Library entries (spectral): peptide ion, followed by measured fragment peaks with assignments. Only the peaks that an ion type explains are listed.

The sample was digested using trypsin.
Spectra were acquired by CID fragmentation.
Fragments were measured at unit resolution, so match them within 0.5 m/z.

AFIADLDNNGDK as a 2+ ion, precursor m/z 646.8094
191.12	6	a2
219.10	18	b2
314.22	3	b3-18
332.23	23	b3
375.30	3	a4
385.27	4	b4-18
403.28	11	b4
404.29	2	b4 M+1
433.18	7	y4
490.27	3	a5
500.21	16	b5-18
501.23	4	b5-18 M+1
518.27	14	b5
662.25	63	y6
663.23	12	y6 M+1
746.39	8	b7
747.38	4	b7 M+1
775.40	37	y7
776.43	11	y7 M+1
860.37	4	b8
872.41	3	y8-18
873.35	7	y8-17
874.32	3	y8-17 M+1
890.37	88	y8
891.36	21	y8 M+1
943.38	5	y9-18
944.38	5	y9-17
961.40	100	y9
962.43	26	y9 M+1
974.41	3	b9
1057.50	2	y10-17
1074.46	30	y10
1075.57	9	y10 M+1
1146.46	4	b11
1147.53	3	b11 M+1
Certainty: almost certain